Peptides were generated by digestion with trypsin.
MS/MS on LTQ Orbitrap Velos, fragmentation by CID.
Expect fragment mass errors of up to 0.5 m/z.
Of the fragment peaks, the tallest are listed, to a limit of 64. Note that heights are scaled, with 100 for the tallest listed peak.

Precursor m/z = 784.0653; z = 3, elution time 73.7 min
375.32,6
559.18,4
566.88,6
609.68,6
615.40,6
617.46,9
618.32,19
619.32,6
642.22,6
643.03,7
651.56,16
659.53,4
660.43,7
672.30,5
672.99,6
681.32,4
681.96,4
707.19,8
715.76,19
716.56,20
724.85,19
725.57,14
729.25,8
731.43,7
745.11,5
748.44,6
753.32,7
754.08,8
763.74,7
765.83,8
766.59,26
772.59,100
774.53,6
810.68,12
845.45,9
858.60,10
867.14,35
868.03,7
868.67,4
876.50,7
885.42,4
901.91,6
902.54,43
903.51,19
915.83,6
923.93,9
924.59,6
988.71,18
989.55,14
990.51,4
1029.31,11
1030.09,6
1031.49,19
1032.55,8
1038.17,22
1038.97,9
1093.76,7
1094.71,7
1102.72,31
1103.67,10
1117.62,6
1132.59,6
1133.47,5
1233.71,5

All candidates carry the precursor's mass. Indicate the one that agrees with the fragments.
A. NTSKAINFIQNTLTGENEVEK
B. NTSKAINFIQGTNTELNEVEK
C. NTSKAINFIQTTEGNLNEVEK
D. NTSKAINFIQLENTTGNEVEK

C. A count of matched b and y ions gives 18 for A, 20 for B, 29 for C and 18 for D.

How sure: secure
Interpreted peaks: 375.32 -> y3, 566.88 -> y10^2, 615.40 -> b6, 617.46 -> y11^2, 618.32 -> y5, 619.32 -> y5 isotope, 651.56 -> b12-H2O^2, 660.43 -> b12^2, 681.32 -> y12^2, 724.85 -> b13^2, 731.43 -> y6, 753.32 -> b14^2, 810.68 -> b15^2, 845.45 -> y7, 867.14 -> b16^2, 868.67 -> y15^2, 876.50 -> b8, 885.42 -> y8-NH3, 902.54 -> y8, 903.51 -> y8 isotope, 923.93 -> b17^2, 988.71 -> b18^2, 1029.31 -> b19-H2O^2, 1031.49 -> y9, 1032.55 -> y9 isotope, 1038.17 -> b19^2, 1102.72 -> b20^2, 1117.62 -> b10, 1132.59 -> y10, 1133.47 -> y10 isotope, 1233.71 -> y11